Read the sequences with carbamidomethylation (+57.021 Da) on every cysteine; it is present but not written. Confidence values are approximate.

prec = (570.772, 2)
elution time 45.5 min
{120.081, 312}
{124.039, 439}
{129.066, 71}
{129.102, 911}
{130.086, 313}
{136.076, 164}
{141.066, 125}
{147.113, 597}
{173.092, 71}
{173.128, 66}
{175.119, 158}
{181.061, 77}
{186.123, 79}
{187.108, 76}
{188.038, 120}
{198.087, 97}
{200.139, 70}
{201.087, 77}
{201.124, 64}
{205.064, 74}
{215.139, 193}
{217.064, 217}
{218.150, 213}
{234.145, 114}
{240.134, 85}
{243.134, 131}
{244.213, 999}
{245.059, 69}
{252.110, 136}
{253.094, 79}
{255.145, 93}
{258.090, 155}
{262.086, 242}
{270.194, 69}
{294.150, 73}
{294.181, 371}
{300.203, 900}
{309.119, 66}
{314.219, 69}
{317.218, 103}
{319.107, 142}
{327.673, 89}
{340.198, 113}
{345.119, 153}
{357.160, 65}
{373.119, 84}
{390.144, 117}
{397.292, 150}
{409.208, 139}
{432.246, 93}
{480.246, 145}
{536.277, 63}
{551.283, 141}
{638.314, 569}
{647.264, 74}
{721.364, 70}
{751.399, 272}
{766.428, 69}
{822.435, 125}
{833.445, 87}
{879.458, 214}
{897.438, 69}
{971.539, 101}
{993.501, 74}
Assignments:
y1	147.113
y2	294.181
y3	409.208
y4	480.246
y5	551.283
y6	638.314
y7	751.399
y8	822.435
y9	879.458
y10	993.501
b2	262.086
b3	319.107
b4	390.144
y1-H2O	129.102
y1-NH3	130.086
b2-CH4SO	198.087
b2-NH3	245.059
b4-NH3	373.119
imm(F)	120.081
Putative IDs:
1) M(ox)NGAISAADFK, probability 0.99
Modified residues: oxidation on M1 | Formula: C48H77N13O17S | Matched intensity: 43% | Backbone bonds with an ion: 10 of 10 | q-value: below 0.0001 | Organism: Entamoeba histolytica | Order taken from the database: none

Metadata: The biological source of the sample is Entamoeba histolytica HM-1:IMSS. The sample: strain: HM-1:IMSS; material: trophozoites; genotype: empty vector (pEhEx-HA mock); treatment: DSP crosslinking; medium: BIS medium; extract: anti-HA co-immunoprecipitation eluate. enzyme=trypsin. Acquisition was done on Orbitrap Fusion Lumos.